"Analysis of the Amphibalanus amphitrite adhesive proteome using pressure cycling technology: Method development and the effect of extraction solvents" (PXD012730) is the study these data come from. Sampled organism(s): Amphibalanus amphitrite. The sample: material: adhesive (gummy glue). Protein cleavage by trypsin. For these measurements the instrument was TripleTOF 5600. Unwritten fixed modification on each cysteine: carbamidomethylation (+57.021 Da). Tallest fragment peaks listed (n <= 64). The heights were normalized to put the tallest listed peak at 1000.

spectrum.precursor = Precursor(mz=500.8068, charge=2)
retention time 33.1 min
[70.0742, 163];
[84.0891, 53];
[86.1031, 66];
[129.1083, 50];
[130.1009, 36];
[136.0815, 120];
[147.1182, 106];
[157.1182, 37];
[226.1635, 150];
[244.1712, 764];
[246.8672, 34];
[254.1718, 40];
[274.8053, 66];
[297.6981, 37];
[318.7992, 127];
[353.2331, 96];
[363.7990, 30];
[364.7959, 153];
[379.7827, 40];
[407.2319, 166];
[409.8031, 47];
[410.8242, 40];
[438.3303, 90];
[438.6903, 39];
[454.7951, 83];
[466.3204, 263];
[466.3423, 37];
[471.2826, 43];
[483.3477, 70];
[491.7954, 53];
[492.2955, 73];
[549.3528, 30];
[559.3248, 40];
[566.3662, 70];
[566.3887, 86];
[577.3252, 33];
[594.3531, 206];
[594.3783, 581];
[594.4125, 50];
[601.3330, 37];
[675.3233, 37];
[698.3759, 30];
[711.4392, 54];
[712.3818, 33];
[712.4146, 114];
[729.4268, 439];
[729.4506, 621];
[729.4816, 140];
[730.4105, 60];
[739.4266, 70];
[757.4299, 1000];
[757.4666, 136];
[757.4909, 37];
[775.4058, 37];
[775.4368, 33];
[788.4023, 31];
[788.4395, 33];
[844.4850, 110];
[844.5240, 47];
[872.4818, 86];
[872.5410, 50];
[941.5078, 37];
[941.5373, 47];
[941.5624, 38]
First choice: RPVIQYPK (0.99)
Formula: C47H77N13O11 | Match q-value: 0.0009 | Source protein: Cement protein 100k (cp100k, S5RQ27) | Location: 811-818 | Species: Amphibalanus amphitrite | Precursor neutral mass: 999.599 Da | Order not fixed by the main ion series: none
Explained peaks: y1 at 147.1182 | y2 at 244.1712 | y3 at 407.2319 | y7 at 844.4850 | b2 at 254.1718 | b3 at 353.2331 | b4 at 466.3204 | b5 at 594.3783 | b5++ at 297.6981 | b6 at 757.4299 | y6-NH3 at 730.4105 | b5-NH3 at 577.3252 | b6-H2O at 739.4266 | a2 at 226.1635 | a4 at 438.3303 | a5 at 566.3887 | a6 at 729.4506 | precursor-H2O++ at 491.7954 | precursor-NH3++ at 492.2955 | int PVIQY at 601.3330